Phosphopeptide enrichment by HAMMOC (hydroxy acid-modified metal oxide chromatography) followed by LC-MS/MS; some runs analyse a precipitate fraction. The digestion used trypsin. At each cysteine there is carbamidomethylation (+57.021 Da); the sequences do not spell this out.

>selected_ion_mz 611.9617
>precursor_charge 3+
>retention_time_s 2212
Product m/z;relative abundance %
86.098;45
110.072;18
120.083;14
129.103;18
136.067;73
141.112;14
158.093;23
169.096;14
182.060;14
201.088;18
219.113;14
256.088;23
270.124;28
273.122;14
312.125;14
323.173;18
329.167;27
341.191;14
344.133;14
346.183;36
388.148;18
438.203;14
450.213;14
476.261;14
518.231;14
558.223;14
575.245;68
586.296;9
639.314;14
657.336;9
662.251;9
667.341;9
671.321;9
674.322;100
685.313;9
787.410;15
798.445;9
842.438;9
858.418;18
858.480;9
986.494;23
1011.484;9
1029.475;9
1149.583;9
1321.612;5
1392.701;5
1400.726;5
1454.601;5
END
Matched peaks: 346.183 y3 | 518.231 y5 | 575.245 y6 | 674.322 y7 | 787.410 y8 | 858.418 y9 | 986.494 y11 | 1149.583 y12 | 1321.612 y14 | 1392.701 y15 | 685.313 b8 | 158.093 y1-NH3 | 329.167 y3-NH3 | 558.223 y6-NH3 | 256.088 b3-H2O | 1029.475 b12-H2O | 169.096 AP internal | 86.098 immonium L/I
Peptide candidates:
#1 GESAPATAYGAAIVGGDNGR 99%
Elemental formula: C76H120N24O29
Calculated mass: 1832.8653 Da
Intensity explained: 51%
Order taken from the database: G1-P5, T7-A8, G10-A11, G16-D17, N18-R20